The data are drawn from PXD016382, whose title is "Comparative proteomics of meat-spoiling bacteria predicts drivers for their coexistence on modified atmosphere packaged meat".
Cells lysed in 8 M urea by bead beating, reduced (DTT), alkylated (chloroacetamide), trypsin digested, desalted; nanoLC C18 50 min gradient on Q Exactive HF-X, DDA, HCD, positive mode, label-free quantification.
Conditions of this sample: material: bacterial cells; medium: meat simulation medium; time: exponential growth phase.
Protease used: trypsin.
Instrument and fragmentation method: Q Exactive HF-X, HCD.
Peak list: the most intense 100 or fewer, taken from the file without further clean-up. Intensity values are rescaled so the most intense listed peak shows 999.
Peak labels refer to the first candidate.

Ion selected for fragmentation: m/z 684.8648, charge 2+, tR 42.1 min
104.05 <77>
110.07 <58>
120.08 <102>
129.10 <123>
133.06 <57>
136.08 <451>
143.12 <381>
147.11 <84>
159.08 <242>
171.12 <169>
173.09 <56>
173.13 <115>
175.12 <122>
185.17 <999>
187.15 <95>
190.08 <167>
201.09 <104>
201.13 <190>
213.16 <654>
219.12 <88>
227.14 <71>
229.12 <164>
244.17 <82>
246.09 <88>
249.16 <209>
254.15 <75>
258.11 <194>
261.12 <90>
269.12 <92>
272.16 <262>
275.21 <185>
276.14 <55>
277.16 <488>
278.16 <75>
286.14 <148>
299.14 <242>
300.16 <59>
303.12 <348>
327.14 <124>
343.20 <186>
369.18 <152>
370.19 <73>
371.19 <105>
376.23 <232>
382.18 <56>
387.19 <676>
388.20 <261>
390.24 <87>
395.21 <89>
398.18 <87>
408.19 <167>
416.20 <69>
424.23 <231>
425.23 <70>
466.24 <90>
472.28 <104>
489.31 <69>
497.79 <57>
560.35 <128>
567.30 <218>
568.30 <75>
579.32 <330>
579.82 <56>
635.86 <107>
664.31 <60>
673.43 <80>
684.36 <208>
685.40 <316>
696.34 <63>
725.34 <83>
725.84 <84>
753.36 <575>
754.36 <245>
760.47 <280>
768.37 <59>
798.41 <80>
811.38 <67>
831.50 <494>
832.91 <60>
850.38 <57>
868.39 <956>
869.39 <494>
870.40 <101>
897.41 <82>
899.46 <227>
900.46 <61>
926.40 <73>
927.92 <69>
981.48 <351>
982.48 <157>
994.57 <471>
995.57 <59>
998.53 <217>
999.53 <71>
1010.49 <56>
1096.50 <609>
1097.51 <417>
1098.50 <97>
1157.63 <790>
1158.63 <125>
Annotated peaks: y1 +K (147.11); y8 (798.41); y9 +T (899.46); y10 +V (998.53); b2 +AE (201.09); b3 +G (258.11); y1-H2O (129.10); y2-NH3 (201.13); a2 (173.09); F immonium (120.08); y9 13C (900.46); y10 13C (999.53)
Leading candidate: AEGIVTSASSFTAK
Conf.: 0.90
Modifications: none; Molecular formula: C59H97N15O22; Monoisotopic mass: 1367.6933 Da; Cleavages seen: 6 of 13; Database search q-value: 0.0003; Observed mass: 1367.715 Da; Residues whose order the peaks leave open: A1-E2, S7-A13
Probably co-isolated: TGIDIDGETAGYR [z=2] - b2 (159.08); y1 (175.12); b3 (272.16); b4 (387.19); y3 (395.21); y4 (466.24); y5 (567.30); y6 (696.34); y7 (753.36); y8 (868.39); y9 (981.48); y10 (1096.50)